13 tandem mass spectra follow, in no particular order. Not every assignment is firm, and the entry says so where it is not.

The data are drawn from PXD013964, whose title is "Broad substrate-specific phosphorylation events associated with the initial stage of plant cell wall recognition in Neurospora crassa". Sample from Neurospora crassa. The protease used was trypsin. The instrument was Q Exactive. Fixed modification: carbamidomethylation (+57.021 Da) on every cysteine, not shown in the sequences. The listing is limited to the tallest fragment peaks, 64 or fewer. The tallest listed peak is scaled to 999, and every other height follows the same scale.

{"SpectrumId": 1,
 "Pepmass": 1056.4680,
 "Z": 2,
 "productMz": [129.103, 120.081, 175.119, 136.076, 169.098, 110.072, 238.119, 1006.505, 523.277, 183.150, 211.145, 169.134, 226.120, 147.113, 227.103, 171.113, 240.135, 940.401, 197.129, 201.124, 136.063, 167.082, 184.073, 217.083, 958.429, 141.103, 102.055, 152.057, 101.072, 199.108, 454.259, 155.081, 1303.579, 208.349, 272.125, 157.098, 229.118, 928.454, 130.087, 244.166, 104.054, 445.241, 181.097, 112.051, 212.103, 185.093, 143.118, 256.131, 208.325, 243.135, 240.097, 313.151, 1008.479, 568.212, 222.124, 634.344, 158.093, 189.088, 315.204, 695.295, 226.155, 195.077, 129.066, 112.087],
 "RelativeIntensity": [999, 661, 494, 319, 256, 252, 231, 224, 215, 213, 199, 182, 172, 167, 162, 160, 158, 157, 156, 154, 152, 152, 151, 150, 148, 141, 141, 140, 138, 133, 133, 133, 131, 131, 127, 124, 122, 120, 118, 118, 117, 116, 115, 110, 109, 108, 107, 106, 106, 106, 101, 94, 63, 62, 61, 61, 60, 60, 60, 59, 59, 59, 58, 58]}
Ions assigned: [(175.119, "y1+ +R"), (523.277, "y4+ +PNH"), (1303.579, "y12+"), (695.295, "b6+"), (158.093, "y1-NH3+"), (155.081, "b2-H2O+"), (256.131, "b3-H3PO4+"), (102.055, "imm. E"), (104.054, "imm. M"), (110.072, "imm. H"), (112.087, "imm. R-NH3")]
Best hit: ATT[Phospho]MPLLTSTMSSGEPNHR via the M+1 peak (35%); or AT[Phospho]TMPLLTSTMSSGEPNHR via the M+1 peak (30%)

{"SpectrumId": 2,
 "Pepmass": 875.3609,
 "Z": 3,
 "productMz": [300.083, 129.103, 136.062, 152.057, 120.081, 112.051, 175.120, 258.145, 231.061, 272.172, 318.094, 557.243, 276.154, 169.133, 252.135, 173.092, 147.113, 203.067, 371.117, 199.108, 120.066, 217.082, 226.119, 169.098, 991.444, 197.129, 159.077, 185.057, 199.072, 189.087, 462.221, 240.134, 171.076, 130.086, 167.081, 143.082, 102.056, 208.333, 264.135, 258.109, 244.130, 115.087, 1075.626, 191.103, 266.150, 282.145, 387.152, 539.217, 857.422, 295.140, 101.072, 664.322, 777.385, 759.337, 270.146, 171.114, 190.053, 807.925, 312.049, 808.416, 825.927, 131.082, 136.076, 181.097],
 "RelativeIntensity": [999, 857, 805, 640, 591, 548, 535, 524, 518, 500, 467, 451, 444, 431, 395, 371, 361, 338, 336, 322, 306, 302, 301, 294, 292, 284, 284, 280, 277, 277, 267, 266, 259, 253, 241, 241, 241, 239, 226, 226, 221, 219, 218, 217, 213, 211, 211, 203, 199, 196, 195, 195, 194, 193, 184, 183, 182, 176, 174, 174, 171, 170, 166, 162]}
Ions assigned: [(147.113, "y1+ +K"), (276.154, "y2+ +E"), (462.221, "y4+ +AD"), (991.444, "y9+"), (231.061, "b2+ +DD"), (318.094, "b3+ +S"), (129.103, "y1-H2O+"), (130.086, "y1-NH3+"), (258.145, "y2-H2O+"), (664.322, "y12-H3PO4++"), (300.083, "b3-H2O+"), (371.117, "b4-H2O+"), (203.067, "a2+"), (252.135, "PTA-H2O internal"), (270.146, "PTA internal"), (102.056, "imm. E")]
Best hit: DDSASSSLS[Phospho]PVAPRT[Phospho]PTAMEADEK via the M+2 peak (40%); or DDSASS[Phospho]SLSPVAPRT[Phospho]PTAMEADEK via the M+2 peak (15%); or DDSASSS[Phospho]LSPVAPRT[Phospho]PTAMEADEK via the M+2 peak (15%); or DDSAS[Phospho]SSLSPVAPRT[Phospho]PTAMEADEK via the M+2 peak (5%)

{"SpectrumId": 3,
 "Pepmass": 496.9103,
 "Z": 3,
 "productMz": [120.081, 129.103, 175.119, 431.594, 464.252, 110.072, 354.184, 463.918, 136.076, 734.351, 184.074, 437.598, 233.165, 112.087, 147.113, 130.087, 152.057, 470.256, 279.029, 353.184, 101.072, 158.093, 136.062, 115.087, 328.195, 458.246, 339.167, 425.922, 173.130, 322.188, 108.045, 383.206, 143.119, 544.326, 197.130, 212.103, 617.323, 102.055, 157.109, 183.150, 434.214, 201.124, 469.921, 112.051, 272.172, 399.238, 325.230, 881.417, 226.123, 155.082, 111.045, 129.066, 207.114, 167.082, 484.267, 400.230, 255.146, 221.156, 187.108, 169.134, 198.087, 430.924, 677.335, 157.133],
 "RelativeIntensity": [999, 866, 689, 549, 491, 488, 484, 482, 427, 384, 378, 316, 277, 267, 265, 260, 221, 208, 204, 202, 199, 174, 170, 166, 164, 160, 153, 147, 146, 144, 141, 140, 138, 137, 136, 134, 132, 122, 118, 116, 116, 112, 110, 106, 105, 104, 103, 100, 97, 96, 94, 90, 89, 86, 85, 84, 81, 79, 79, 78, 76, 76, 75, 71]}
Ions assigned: [(175.119, "y1+ +R"), (434.214, "b3+ +RNY"), (157.109, "y1-H2O+"), (158.093, "y1-NH3+"), (617.323, "y10-H3PO4++"), (463.918, "precursor-H3PO4+++"), (101.072, "imm. Q"), (102.055, "imm. E"), (112.087, "imm. R-NH3"), (136.076, "imm. Y"), (464.252, "precursor-H3PO4+++ isotope")]
Best hit: RNYLSVRES[Phospho]QR via the M+1 peak (20%); or RNYLS[Phospho]VRESQR via the M+1 peak (20%)

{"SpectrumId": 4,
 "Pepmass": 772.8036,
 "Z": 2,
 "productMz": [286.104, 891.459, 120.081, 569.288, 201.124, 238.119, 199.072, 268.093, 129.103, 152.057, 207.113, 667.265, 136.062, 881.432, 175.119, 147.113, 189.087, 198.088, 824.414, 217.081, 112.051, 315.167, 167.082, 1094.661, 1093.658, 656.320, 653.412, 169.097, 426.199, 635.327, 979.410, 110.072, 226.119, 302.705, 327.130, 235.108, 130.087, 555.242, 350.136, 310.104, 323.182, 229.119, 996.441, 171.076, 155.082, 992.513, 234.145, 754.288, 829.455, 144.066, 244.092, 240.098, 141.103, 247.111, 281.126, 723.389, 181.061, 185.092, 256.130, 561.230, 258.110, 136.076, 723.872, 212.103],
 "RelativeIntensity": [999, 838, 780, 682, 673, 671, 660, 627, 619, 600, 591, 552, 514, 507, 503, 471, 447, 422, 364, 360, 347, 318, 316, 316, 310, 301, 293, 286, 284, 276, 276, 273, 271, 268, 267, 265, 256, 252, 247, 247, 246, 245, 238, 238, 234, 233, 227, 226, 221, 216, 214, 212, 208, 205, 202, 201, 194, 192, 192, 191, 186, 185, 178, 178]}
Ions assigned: [(247.111, "y2+ +PM"), (667.265, "y5+ +PRS[Phospho]"), (754.288, "y6+ +S"), (979.410, "y9+ +GPA"), (217.081, "b2+ +DT"), (569.288, "y5-H3PO4+"), (656.320, "y6-H3PO4+"), (824.414, "y8-H3PO4+"), (881.432, "y9-H3PO4+"), (996.441, "y10-H3PO4+"), (199.072, "b2-H2O+"), (286.104, "b3-H2O+"), (189.087, "a2+"), (226.119, "GPA internal"), (238.119, "PAS-H2O internal"), (256.130, "PAS internal"), (350.136, "SFD internal"), (120.081, "imm. F")]
Best hit: DTSFDGPASPRS[Phospho]PM (45%)

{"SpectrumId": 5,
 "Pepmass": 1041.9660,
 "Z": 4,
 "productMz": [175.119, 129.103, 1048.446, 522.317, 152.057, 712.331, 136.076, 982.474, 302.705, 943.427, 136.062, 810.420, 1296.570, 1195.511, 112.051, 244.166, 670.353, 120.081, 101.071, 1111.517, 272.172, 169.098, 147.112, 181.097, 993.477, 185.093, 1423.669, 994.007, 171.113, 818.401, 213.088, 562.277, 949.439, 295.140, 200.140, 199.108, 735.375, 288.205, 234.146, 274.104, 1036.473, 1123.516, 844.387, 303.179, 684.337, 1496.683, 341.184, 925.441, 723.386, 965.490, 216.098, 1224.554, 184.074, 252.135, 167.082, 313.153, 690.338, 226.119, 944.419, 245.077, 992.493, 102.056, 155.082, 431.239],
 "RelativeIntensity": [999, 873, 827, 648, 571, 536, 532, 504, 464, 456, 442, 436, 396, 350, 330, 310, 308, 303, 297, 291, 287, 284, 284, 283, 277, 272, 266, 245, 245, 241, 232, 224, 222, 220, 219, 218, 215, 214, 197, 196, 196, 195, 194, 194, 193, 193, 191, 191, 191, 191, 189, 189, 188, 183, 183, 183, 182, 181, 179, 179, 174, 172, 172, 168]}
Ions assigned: [(175.119, "y1+ +R"), (288.205, "y2+ +I"), (522.317, "y4+ +PH"), (723.386, "y6+ +SN"), (810.420, "y7+ +S"), (925.441, "y8+ +D"), (982.474, "y9+ +G"), (1111.517, "y10+ +E"), (1423.669, "y13+ +PSQ"), (712.331, "y13++"), (200.140, "b2+ +AK"), (684.337, "b7-H3PO4+"), (965.490, "b10-H3PO4+"), (295.140, "PSQ-H2O internal"), (313.153, "PSQ internal"), (341.184, "PDK internal"), (101.071, "imm. Q"), (102.056, "imm. E")]
Best hit: AKQGTES[Phospho]PALATSST[Phospho]PDKPASLAAGNEPSQEGDSSNPHIR via the M+1 peak (25%); or AKQGTES[Phospho]PALATSSTPDKPAS[Phospho]LAAGNEPSQEGDSSNPHIR via the M+1 peak (10%); or AKQGTES[Phospho]PALATSS[Phospho]TPDKPASLAAGNEPSQEGDSSNPHIR via the M+1 peak (10%); or AKQGTES[Phospho]PALATS[Phospho]STPDKPASLAAGNEPSQEGDSSNPHIR via the M+1 peak (10%)

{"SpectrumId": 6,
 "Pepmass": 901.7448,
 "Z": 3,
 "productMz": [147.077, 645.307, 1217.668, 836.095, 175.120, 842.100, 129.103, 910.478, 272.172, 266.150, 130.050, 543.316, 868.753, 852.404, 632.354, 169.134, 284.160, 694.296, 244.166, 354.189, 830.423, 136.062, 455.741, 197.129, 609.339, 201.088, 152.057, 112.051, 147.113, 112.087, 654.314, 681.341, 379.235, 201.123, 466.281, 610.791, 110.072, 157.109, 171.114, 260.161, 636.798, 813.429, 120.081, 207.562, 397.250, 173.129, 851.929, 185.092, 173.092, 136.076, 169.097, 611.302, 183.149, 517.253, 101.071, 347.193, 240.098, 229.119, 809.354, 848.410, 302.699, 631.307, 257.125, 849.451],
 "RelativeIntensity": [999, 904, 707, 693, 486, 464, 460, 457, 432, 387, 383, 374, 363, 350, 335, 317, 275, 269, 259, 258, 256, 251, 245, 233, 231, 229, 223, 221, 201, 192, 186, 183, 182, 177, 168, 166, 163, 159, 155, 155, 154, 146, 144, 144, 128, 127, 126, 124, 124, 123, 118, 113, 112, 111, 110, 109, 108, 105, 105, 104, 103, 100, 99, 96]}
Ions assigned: [(175.120, "y1+ +R"), (813.429, "y8+"), (910.478, "y9+ +P"), (455.741, "y9++"), (1217.668, "y12+ +PPL"), (609.339, "y12++"), (157.109, "y1-H2O+"), (354.189, "b3-H3PO4+"), (517.253, "b4-H3PO4+"), (809.354, "b6-H3PO4+"), (610.791, "b10-H3PO4++"), (694.296, "b11-H3PO4++"), (868.753, "precursor-H3PO4+++"), (266.150, "PPA internal"), (379.235, "LPPA internal"), (101.071, "imm. Q"), (112.087, "imm. R-NH3"), (136.076, "imm. Y")]
Best hit: RQS[Phospho]YYEASPRS[Phospho]PPLPPASPSAQR via the M+1 peak (80%)

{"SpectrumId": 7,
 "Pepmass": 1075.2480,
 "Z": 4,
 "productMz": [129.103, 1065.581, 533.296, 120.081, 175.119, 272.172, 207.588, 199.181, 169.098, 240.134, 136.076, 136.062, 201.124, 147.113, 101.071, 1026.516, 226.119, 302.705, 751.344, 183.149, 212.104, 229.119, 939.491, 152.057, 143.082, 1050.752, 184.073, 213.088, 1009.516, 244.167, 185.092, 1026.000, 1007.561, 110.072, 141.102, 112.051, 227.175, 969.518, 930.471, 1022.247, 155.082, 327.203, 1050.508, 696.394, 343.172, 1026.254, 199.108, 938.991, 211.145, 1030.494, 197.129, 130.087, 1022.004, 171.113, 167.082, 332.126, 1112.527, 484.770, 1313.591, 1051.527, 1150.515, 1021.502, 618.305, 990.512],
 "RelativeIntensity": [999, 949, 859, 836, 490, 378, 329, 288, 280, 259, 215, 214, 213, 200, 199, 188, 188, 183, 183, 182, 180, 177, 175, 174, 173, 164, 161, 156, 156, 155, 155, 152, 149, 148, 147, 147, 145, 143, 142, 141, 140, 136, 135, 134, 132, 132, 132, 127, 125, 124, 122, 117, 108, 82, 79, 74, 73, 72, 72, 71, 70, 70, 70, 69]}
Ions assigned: [(175.119, "y1+ +R"), (272.172, "y2+ +P"), (484.770, "y8++"), (1065.581, "y9+ +P"), (533.296, "y9++"), (696.394, "y12++ +PTK"), (751.344, "b7+"), (1150.515, "b11+"), (1313.591, "b12+ +Y"), (938.991, "y17-H3PO4++"), (332.126, "b3-H2O+"), (1112.527, "b21-H3PO4++"), (327.203, "PTK internal"), (101.071, "imm. Q"), (120.081, "imm. F"), (136.076, "imm. Y"), (939.491, "y17-H3PO4++ isotope")]
Best hit: DSFASSRPNTSYNKGEQLTAS[Phospho]PTSMS[Phospho]PTKPPQQSQKPR via the M+2 peak (35%); or DSFASSRPNTSYNKGEQLTAS[Phospho]PTS[Phospho]MSPTKPPQQSQKPR via the M+2 peak (10%); or DSFASSRPNTSYNKGEQLT[Phospho]ASPTSMS[Phospho]PTKPPQQSQKPR via the M+2 peak (5%)

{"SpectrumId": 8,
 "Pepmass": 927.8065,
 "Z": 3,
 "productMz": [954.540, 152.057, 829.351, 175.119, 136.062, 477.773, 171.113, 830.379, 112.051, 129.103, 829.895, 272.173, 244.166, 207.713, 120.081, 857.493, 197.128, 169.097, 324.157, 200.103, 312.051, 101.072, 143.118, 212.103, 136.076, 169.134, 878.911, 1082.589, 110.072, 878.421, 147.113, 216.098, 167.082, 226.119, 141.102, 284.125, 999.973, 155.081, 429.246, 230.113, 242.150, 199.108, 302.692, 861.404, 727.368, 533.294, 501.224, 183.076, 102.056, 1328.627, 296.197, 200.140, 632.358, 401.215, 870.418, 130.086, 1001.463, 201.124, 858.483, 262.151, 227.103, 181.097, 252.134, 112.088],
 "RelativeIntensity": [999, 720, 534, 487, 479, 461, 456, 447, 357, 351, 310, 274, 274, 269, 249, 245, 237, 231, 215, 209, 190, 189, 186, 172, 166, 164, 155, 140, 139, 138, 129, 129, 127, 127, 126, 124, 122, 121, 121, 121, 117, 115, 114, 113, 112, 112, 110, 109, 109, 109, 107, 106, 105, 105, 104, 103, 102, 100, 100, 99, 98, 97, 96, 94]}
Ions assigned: [(147.113, "y1+ +K"), (244.166, "y2+ +P"), (857.493, "y8+"), (429.246, "y8++"), (954.540, "y9+ +P"), (477.773, "y9++"), (1082.589, "y10+ +Q"), (171.113, "b2+ +VA"), (242.150, "b3+ +A"), (129.103, "y1-H2O+"), (130.086, "y1-NH3+"), (533.294, "y10-NH3++"), (143.118, "a2+"), (324.157, "PPE internal"), (101.072, "imm. Q"), (102.056, "imm. E"), (112.088, "imm. R-NH3")]
Best hit: VAAPPEPSLTQAQGT[Phospho]AVQPPSTTARPK via the M+1 peak (70%); or VAAPPEPS[Phospho]LTQAQGTAVQPPSTTARPK via the M+1 peak (10%); or VAAPPEPSLT[Phospho]QAQGTAVQPPSTTARPK via the M+1 peak (5%)

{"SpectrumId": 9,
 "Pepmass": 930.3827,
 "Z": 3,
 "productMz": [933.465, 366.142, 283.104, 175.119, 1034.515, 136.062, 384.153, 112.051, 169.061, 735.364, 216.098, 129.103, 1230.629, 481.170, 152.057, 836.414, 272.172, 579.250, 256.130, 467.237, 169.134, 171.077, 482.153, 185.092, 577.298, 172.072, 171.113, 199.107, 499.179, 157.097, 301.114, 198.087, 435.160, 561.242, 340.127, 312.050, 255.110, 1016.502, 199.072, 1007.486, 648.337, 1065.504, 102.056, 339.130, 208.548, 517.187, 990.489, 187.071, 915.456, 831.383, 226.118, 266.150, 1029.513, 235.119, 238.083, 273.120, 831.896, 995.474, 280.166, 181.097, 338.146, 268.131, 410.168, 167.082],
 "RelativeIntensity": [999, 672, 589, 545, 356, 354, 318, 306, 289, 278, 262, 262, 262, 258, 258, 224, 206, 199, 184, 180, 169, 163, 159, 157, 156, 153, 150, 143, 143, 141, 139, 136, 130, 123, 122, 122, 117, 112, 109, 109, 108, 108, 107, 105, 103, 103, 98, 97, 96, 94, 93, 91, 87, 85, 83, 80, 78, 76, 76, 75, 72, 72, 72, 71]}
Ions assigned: [(175.119, "y1+ +R"), (577.298, "y5+"), (648.337, "y6+ +A"), (735.364, "y7+ +S"), (836.414, "y8+ +T"), (933.465, "y9+ +P"), (467.237, "y9++"), (1034.515, "y10+ +T"), (1230.629, "y12+ +PV"), (187.071, "b2+ +EG"), (301.114, "b3+ +N"), (517.187, "b5+ +TD"), (915.456, "y9-H2O+"), (1016.502, "y10-H2O+"), (169.061, "b2-H2O+"), (283.104, "b3-H2O+"), (384.153, "b4-H2O+"), (499.179, "b5-H2O+"), (102.056, "a1+"), (273.120, "a3+"), (157.097, "PS-CO internal"), (167.082, "PS-H2O internal"), (171.113, "PT-CO internal"), (172.072, "GN internal"), (181.097, "PT-H2O internal"), (185.092, "PS internal"), (198.087, "NT-H2O internal"), (199.107, "PT internal"), (216.098, "NT internal"), (235.119, "HP internal")]
Best hit: EGNTDPSSTS[Phospho]HPTS[Phospho]PVTPTSASSLDR via the M+1 peak (15%); or EGNTDPSS[Phospho]TSHPTS[Phospho]PVTPTSASSLDR via the M+1 peak (15%); or EGNTDPS[Phospho]STSHPTS[Phospho]PVTPTSASSLDR via the M+1 peak (10%); or EGNTDPSSTSHPT[Phospho]S[Phospho]PVTPTSASSLDR via the M+1 peak (10%)

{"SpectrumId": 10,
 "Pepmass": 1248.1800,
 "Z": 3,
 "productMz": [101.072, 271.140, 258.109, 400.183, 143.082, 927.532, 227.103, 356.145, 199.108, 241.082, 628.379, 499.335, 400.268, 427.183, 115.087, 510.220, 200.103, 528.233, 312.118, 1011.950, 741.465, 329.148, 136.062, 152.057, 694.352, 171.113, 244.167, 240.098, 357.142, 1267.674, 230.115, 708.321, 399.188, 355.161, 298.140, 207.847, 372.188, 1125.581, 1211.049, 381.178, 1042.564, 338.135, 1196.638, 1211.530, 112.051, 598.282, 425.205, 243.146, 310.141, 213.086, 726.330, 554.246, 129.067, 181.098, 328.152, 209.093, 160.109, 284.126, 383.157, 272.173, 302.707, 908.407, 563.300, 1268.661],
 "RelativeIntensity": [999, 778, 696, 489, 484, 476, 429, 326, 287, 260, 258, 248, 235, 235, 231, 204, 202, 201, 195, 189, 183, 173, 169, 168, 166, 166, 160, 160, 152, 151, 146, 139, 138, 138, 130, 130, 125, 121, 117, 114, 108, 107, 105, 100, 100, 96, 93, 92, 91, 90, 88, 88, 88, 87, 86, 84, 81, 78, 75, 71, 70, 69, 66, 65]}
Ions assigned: [(244.167, "y2+ +PK"), (400.268, "y3+ +R"), (499.335, "y4+ +V"), (628.379, "y5+ +E"), (741.465, "y6+ +I"), (927.532, "y8+ +GE"), (1042.564, "y9+ +D"), (143.082, "b2+ +AA"), (271.140, "b3+ +Q"), (400.183, "b4+ +E"), (598.282, "b6+ +PT"), (1125.581, "y10-H3PO4+"), (563.300, "y10-H3PO4++"), (1196.638, "y11-H3PO4+"), (1267.674, "y12-H3PO4+"), (383.157, "b4-NH3+"), (115.087, "a2+"), (243.146, "a3+"), (372.188, "a4+"), (258.109, "DAA internal"), (298.140, "PEA internal"), (310.141, "EPT-H2O internal"), (328.152, "EPT internal"), (329.148, "AQE internal"), (338.135, "PEE-H2O internal"), (355.161, "QEP internal"), (356.145, "PEE internal"), (399.188, "PEAT internal"), (425.205, "EPTP internal"), (427.183, "PEEA internal"), (554.246, "PTPEE internal"), (101.072, "imm. Q")]
Best hit: AAQEPTPEEAT[Phospho]PEATPDSDEDDAAT[Phospho]DGEIEVRPK via the M+1 peak (50%); or AAQEPTPEEATPEAT[Phospho]PDSDEDDAAT[Phospho]DGEIEVRPK via the M+1 peak (25%); or AAQEPTPEEATPEATPDS[Phospho]DEDDAAT[Phospho]DGEIEVRPK via the M+1 peak (10%)

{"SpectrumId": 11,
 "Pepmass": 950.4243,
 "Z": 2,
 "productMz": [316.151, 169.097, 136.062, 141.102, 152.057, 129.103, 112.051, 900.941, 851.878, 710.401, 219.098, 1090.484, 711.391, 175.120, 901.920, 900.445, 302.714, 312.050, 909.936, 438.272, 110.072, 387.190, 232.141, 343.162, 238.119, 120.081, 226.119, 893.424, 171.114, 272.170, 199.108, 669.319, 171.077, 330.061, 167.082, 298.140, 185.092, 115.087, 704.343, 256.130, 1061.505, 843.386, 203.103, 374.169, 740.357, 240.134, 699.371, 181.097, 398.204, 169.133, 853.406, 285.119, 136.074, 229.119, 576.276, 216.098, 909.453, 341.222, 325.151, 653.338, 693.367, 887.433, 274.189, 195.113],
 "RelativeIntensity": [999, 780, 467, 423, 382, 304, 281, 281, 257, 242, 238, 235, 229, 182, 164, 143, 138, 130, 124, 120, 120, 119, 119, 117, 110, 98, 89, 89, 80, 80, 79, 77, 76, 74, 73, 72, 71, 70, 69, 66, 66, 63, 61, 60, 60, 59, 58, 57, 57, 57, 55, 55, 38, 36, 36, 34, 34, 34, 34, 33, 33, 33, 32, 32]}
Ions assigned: [(219.098, "y2+ +AE"), (316.151, "y3+ +P"), (387.190, "y4+ +A"), (203.103, "b2+ +TT"), (298.140, "y3-H2O+"), (185.092, "b2-H2O+"), (343.162, "b4-H2O+"), (669.319, "b8-H2O+"), (740.357, "b9-H2O+"), (900.941, "precursor-H3PO4++"), (238.119, "GTP-H2O internal"), (240.134, "APA internal"), (256.130, "GTP internal"), (398.204, "PGTAA internal")]
Best hit: TTGTPGTAATTGIS[Phospho]TNAPAE via the M+1 peak (15%); or TTGT[Phospho]PGTAATTGISTNAPAE via the M+1 peak (15%); or TTGTPGT[Phospho]AATTGISTNAPAE via the M+1 peak (10%); or TTGTPGTAATTGIST[Phospho]NAPAE via the M+1 peak (5%)

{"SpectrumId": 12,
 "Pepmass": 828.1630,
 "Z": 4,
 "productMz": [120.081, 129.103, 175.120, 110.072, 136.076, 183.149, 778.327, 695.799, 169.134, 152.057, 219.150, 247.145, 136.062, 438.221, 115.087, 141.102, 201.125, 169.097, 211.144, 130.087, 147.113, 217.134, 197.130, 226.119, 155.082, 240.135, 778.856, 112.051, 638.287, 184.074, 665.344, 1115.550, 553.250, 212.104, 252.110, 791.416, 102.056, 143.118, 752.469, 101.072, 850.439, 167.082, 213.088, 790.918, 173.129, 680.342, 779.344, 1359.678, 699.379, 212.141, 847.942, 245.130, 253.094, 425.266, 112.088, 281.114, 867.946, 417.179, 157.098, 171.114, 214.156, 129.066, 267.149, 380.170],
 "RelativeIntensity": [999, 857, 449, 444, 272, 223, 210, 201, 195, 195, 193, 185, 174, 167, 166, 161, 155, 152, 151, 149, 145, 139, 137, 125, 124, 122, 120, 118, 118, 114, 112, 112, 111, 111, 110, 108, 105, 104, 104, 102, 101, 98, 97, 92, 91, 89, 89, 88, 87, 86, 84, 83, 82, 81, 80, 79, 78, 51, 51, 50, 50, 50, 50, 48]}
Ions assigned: [(1115.550, "y11+"), (1359.678, "y13+ +PF"), (680.342, "y13++"), (252.110, "b3+ +GGH"), (380.170, "b4+ +Q"), (101.072, "imm. Q"), (102.056, "imm. E"), (110.072, "imm. H"), (112.088, "imm. R-NH3"), (120.081, "imm. F")]
Best hit: GGHQIVGRES[Phospho]LDKALPPLPFGDAQTRPQGVS via the M+2 peak (40%)

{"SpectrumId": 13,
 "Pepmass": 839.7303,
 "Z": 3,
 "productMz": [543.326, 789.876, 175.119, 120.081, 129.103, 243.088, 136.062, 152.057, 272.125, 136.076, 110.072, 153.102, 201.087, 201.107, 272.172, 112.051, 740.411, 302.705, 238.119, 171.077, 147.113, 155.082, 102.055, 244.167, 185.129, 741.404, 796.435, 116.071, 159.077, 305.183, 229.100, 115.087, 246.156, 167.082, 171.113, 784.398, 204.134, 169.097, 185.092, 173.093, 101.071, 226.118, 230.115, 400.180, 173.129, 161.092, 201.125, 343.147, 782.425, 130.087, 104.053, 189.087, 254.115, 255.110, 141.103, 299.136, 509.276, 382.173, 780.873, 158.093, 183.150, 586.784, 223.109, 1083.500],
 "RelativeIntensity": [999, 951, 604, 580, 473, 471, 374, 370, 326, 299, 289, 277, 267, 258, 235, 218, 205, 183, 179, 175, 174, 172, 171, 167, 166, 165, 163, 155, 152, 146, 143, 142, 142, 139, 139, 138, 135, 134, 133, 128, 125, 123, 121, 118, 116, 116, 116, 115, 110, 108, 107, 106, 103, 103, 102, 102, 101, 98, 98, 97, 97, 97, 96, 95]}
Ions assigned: [(175.119, "y1+ +R"), (246.156, "y2+ +A"), (543.326, "y5+ +PSL"), (189.087, "b2+ +ST"), (158.093, "y1-NH3+"), (740.411, "y8-H3PO4+"), (171.077, "b2-H2O+"), (272.125, "b3-H2O+"), (400.180, "b5-H2O+"), (161.092, "a2+"), (230.115, "TGA internal"), (104.053, "imm. M")]
Best hit: STTGASTTLIGTPMNGSTGGT[Phospho]PSLAR via the M+1 peak (50%)